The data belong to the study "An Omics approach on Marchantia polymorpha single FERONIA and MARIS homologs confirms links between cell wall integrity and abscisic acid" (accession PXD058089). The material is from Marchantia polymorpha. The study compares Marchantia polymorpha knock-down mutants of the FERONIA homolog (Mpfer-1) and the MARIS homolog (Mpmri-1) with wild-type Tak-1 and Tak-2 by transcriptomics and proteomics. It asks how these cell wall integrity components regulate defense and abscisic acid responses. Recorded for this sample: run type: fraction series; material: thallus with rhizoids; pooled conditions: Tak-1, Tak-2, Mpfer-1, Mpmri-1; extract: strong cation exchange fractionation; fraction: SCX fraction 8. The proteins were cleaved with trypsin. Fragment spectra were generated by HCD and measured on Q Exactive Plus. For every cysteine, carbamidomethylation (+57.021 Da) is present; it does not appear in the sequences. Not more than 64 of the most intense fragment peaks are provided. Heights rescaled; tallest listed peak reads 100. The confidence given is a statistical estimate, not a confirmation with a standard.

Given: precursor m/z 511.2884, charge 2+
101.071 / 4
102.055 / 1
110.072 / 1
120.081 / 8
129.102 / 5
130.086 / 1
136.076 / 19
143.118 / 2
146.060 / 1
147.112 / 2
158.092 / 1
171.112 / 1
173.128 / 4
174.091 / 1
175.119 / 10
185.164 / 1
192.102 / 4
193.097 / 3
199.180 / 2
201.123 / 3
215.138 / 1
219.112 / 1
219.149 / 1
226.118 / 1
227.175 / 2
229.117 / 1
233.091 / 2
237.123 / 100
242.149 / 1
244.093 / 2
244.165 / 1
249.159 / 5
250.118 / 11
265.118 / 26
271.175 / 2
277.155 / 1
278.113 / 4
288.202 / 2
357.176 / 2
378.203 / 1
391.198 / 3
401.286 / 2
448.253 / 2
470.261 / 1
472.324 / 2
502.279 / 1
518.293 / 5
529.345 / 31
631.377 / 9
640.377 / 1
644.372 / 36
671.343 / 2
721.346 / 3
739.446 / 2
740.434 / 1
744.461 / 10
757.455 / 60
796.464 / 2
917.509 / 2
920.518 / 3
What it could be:
1) TYLDGALLR (prob. 0.99)
Mods: none
Calculated monoisotopic mass: 1020.5604 Da
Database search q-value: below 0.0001
From protein: DUF7906 domain-containing protein (AXG93_745s1040, A0A176VSH4)
Species: Marchantia polymorpha
What each peak is:
101.071 / 4 (none)
102.055 / 1 (none)
110.072 / 1 (none)
120.081 / 8 (none)
129.102 / 5 (none)
130.086 / 1 (none)
136.076 / 19 (imm(Y))
143.118 / 2 (none)
146.060 / 1 (none)
147.112 / 2 (none)
158.092 / 1 (y1-NH3)
171.112 / 1 (none)
173.128 / 4 (none)
174.091 / 1 (none)
175.119 / 10 (y1)
185.164 / 1 (none)
192.102 / 4 (none)
193.097 / 3 (none)
199.180 / 2 (LL-CO internal)
201.123 / 3 (LD-CO internal)
215.138 / 1 (none)
219.112 / 1 (none)
219.149 / 1 (none)
226.118 / 1 (none)
227.175 / 2 (LL internal)
229.117 / 1 (LD internal)
233.091 / 2 (none)
237.123 / 100 (a2)
242.149 / 1 (GAL internal)
244.093 / 2 (DGA internal)
244.165 / 1 (none)
249.159 / 5 (YL-CO internal)
250.118 / 11 (none)
265.118 / 26 (b2)
271.175 / 2 (y2-NH3)
277.155 / 1 (YL internal)
278.113 / 4 (none)
288.202 / 2 (y2)
357.176 / 2 (LDGA internal)
378.203 / 1 (b3)
391.198 / 3 (none)
401.286 / 2 (y3)
448.253 / 2 (none)
470.261 / 1 (none)
472.324 / 2 (y4)
502.279 / 1 (prec-H2O++)
518.293 / 5 (none)
529.345 / 31 (y5)
631.377 / 9 (none)
640.377 / 1 (none)
644.372 / 36 (y6)
671.343 / 2 (none)
721.346 / 3 (none)
739.446 / 2 (y7-H2O)
740.434 / 1 (y7-NH3)
744.461 / 10 (none)
757.455 / 60 (y7)
796.464 / 2 (none)
917.509 / 2 (none)
920.518 / 3 (y8)